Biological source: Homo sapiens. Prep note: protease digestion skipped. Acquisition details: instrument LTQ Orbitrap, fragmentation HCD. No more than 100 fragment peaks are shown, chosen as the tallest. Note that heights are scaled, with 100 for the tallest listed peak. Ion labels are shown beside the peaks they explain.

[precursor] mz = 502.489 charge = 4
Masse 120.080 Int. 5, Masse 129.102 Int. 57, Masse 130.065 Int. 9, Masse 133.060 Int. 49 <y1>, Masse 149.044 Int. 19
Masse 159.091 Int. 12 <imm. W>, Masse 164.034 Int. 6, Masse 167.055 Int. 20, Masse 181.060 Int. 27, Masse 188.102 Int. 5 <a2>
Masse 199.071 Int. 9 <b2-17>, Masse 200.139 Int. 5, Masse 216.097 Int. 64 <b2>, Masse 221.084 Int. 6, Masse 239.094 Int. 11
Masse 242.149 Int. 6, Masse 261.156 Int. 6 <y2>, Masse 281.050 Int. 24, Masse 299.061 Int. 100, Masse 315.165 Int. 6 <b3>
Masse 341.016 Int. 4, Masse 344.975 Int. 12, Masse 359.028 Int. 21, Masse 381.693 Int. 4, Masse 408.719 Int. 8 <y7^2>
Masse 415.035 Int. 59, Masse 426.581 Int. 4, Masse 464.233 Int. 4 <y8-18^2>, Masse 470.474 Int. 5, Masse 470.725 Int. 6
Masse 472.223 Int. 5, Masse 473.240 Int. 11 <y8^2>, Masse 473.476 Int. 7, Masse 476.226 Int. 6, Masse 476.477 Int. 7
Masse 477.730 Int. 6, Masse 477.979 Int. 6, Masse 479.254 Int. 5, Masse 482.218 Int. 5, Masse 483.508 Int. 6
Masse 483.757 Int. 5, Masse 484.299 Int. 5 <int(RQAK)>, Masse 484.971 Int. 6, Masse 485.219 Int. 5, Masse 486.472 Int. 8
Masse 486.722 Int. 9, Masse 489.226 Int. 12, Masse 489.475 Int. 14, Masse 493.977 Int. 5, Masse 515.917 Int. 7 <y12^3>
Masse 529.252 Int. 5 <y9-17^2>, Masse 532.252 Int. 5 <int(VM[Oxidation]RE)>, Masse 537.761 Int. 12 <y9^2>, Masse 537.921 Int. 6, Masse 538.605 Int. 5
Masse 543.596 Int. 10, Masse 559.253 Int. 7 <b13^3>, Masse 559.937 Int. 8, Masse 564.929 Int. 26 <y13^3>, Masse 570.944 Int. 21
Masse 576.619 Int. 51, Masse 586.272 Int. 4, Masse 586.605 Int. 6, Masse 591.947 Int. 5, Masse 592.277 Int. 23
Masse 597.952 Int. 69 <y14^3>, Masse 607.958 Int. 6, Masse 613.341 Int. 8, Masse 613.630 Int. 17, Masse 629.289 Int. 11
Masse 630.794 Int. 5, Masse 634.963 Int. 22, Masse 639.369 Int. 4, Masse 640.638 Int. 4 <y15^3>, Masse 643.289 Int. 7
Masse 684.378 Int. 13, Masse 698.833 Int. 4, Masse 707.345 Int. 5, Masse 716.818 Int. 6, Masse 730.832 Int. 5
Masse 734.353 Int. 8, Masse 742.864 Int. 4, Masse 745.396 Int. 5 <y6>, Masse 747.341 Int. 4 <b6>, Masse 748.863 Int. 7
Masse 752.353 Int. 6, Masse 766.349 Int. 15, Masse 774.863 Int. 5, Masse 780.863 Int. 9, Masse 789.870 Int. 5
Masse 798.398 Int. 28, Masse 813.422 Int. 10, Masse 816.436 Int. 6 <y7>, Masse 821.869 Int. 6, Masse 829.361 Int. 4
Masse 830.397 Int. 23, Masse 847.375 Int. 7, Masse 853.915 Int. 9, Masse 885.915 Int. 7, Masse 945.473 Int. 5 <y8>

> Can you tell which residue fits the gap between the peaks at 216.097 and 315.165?
The peaks are 99.068 apart, matching valine (V) with residue mass 99.068.

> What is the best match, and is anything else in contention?
SQVM[Oxidation]REWEEAERQAKN
Confidence in the match: 99%
Could also be: none found

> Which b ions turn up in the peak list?
b2, b3, b6 and b13.

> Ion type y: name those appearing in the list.
y1, y2, y6, y7, y8, y9, y12, y13, y14 and y15.